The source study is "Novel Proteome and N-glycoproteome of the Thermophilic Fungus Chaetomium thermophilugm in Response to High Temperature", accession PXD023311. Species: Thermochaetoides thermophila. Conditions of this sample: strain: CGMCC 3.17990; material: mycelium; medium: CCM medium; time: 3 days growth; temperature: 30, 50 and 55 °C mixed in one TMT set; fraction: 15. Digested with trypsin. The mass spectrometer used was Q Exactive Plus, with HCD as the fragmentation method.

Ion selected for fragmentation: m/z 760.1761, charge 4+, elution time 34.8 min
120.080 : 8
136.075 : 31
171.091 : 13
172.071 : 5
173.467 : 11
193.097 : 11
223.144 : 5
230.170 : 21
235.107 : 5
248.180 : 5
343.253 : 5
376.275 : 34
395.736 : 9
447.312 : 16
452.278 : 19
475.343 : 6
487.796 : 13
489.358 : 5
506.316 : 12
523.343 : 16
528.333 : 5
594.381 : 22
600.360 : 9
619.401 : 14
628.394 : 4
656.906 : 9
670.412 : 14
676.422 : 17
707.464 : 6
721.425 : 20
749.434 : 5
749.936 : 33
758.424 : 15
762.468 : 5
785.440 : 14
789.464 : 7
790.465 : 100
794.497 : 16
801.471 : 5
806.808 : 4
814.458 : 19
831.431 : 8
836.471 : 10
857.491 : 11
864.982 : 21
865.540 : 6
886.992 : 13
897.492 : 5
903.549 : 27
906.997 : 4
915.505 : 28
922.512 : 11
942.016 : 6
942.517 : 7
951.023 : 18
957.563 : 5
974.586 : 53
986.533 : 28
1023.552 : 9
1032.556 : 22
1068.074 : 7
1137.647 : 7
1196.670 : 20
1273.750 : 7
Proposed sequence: [TMT6plex]-LYIGNLAYATTEGE[Carbamidomethyl]LK[TMT6plex]DFFK[TMT6plex]
Match confidence: tentative
Other contenders: [TMT6plex]-LYIGNLAYATTEGELK[TMT6plex]D[Carbamidomethyl]FFK[TMT6plex] (speculative); [TMT6plex]-LYIGNLAYATTE[Carbamidomethyl]GELK[TMT6plex]DFFK[TMT6plex] (speculative)
Peak annotations, taking the likeliest candidate:
y_1 +K[TMT6plex]: 376.275
y_2 +F: 523.343
y_3 +F: 670.412
y_4 +D: 785.440
y_6++ +LK[TMT6plex]: 628.394
y_7++ +E[Carbamidomethyl]: 721.425
y_8++ +G: 749.936
y_9++ +E: 814.458
y_10++ +T: 864.982
y_11++ +T: 915.505
y_12++ +A: 951.023
y_13++ +Y: 1032.556
y_14++ +A: 1068.074
b_1 +[TMT6plex]-L: 343.253
b_2 +Y: 506.316
b_3 +I: 619.401
b_4 +G: 676.422
b_5 +N: 790.465
b_6 +L: 903.549
b_7 +A: 974.586
b_8 +Y: 1137.647
y_11-NH3++: 906.997
y_12-H2O++: 942.016
y_12-NH3++: 942.517
y_13-H2O++: 1023.552
b_7-NH3: 957.563
a_5: 762.468
internal GN: 172.071
internal AY: 235.107
imm. F: 120.080
imm. Y: 136.075
cleaved tag: 230.170